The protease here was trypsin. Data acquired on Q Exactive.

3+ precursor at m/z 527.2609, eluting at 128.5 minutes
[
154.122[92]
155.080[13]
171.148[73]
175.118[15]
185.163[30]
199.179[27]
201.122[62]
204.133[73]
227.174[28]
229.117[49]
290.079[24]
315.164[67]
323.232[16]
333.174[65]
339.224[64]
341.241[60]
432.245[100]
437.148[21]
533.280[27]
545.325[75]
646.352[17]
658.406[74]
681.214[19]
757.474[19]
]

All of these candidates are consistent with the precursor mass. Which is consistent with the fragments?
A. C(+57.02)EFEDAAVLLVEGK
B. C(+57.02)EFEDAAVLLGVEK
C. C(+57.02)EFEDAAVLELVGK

A
Matched ions (b and y): 9 for A, 7 for B and 7 for C.

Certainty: 99%
Identified fragments: 199.179: int. LL-CO, 201.122: int. VE-CO, 204.133: y2, 227.174: int. LL, 229.117: int. VE, 290.079: b2, 315.164: y3-H2O, 333.174: y3, 432.245: y4, 437.148: b3, 545.325: y5, 658.406: y6, 681.214: b5, 757.474: y7